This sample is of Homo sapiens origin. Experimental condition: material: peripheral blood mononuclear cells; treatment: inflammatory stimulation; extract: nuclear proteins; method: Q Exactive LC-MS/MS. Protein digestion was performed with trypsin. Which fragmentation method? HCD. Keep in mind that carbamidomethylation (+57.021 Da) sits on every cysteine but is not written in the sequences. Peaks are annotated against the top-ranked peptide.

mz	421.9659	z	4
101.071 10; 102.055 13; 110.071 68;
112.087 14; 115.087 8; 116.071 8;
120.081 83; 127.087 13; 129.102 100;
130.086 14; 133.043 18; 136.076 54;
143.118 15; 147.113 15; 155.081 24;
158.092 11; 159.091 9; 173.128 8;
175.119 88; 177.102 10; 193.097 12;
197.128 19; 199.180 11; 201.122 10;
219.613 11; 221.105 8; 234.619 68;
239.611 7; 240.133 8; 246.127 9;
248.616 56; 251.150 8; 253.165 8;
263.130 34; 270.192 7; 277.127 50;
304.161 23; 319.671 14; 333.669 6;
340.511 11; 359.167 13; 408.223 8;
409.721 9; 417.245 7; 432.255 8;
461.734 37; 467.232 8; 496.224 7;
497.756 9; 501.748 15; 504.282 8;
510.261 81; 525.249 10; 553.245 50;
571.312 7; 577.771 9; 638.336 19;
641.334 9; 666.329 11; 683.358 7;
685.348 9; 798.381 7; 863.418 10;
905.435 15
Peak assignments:
* 175.119 = y1 +R
* 461.734 = y7²⁺
* 510.261 = y8²⁺ +P
* 340.511 = y8³⁺
* 359.167 = b3 +SRD
* 496.224 = b4 +H
* 248.616 = b4²⁺
* 553.245 = b5 +G
* 277.127 = b5²⁺
* 666.329 = b6 +L
* 333.669 = b6²⁺
* 158.092 = y1-NH3
* 571.312 = y4-NH3
* 685.348 = y5-NH3
* 905.435 = y7-NH3
* 501.748 = y8-NH3²⁺
* 239.611 = b4-H2O²⁺
* 525.249 = a5
* 638.336 = a6
* 127.087 = internal-PG-CO
* 155.081 = internal-PG
* 110.071 = imm(H)
* 112.087 = imm(R-NH3)
* 136.076 = imm(Y)
* 159.091 = imm(W)
Leading candidate: SRDHGLPGYNAWRR (confidence 90%)
Elemental formula: C73H109N27O20
Theoretical neutral mass: 1683.8342 Da
Error: +0.2 ppm
Neutral mass: 1683.834 Da